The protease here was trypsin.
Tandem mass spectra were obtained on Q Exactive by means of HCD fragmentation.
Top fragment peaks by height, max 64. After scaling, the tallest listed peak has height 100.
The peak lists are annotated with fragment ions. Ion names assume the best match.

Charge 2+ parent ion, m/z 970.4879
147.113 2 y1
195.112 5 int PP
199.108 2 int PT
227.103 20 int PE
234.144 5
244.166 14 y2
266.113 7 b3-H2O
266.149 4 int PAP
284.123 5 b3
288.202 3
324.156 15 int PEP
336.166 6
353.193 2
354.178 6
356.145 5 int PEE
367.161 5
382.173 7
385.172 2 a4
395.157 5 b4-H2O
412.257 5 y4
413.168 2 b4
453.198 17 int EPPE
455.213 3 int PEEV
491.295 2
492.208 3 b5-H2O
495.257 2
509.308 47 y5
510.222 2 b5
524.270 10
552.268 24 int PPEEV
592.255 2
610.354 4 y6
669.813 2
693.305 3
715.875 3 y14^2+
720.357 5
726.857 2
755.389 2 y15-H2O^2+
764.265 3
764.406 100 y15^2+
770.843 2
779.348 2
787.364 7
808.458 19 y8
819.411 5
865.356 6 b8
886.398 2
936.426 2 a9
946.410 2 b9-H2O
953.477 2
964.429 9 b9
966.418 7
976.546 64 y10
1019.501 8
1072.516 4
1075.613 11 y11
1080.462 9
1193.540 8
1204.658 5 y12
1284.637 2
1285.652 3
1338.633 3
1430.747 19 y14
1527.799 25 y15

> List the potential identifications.
EGPEPPEEVPAPTTPPAPK
Confidence: confident

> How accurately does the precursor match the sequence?
Computed m/z 970.4860, giving +1.9 ppm error.

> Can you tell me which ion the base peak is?
The ion y15^2+ accounts for m/z 764.406: the last 15 residues (PPEEVPAPTTPPAPK), charge 2+.